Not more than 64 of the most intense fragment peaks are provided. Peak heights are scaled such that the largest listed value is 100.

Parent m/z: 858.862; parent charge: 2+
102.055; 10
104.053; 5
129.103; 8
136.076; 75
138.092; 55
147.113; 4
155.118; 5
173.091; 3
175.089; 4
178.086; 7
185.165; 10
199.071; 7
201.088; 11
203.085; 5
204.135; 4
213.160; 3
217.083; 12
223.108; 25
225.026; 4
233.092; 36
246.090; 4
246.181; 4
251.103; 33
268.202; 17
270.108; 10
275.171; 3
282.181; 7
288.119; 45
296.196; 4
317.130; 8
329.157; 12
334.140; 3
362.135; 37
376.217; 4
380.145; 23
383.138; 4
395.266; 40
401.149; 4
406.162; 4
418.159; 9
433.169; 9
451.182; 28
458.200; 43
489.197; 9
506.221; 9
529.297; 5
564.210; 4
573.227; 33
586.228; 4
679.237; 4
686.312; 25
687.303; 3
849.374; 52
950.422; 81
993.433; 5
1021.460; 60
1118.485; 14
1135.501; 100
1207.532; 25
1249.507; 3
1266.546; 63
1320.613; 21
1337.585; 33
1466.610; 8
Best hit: YSEAMNATYLDEN(-nh3)GR
Est. probability: 70%
Neutral mass: 1715.709 Da
Assignments:
102.055; 10 [imm E]
104.053; 5 [imm M]
129.103; 8 [?]
136.076; 75 [imm Y]
138.092; 55 [?]
147.113; 4 [?]
155.118; 5 [?]
173.091; 3 [int(AT)]
175.089; 4 [int(AM-CO)]
178.086; 7 [?]
185.165; 10 [?]
199.071; 7 [int(SE-H2O)]
201.088; 11 [int(EA)]
203.085; 5 [int(AM)]
204.135; 4 [?]
213.160; 3 [?]
217.083; 12 [int(SE)]
223.108; 25 [a_2+]
225.026; 4 [?]
233.092; 36 [b_2-H2O+]
246.090; 4 [int(MN)]
246.181; 4 [?]
251.103; 33 [b_2+]
268.202; 17 [?]
270.108; 10 [int(SEA-H2O)]
275.171; 3 [?]
282.181; 7 [?]
288.119; 45 [int(SEA)]
296.196; 4 [?]
317.130; 8 [int(AMN)]
329.157; 12 [y_3+]
334.140; 3 [?]
362.135; 37 [b_3-H2O+]
376.217; 4 [?]
380.145; 23 [b_3+]
383.138; 4 [?]
395.266; 40 [?]
401.149; 4 [?]
406.162; 4 [?]
418.159; 9 [?]
433.169; 9 [b_4-H2O+]
451.182; 28 [b_4+]
458.200; 43 [y_4+]
489.197; 9 [?]
506.221; 9 [?]
529.297; 5 [?]
564.210; 4 [b_5-H2O+]
573.227; 33 [y_5+]
586.228; 4 [?]
679.237; 4 [b_6-NH3+]
686.312; 25 [y_6+]
687.303; 3 [?]
849.374; 52 [y_7+]
950.422; 81 [y_8+]
993.433; 5 [?]
1021.460; 60 [y_9+]
1118.485; 14 [y_10-NH3+]
1135.501; 100 [y_10+]
1207.532; 25 [?]
1249.507; 3 [y_11-NH3+]
1266.546; 63 [y_11+]
1320.613; 21 [?]
1337.585; 33 [y_12+]
1466.610; 8 [y_13+]

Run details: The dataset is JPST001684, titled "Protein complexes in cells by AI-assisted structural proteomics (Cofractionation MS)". Biological source: Bacillus subtilis subsp. subtilis str. 168. The sample: strain: 168. Cleaved with trypsin. Acquisition was done on Q Exactive.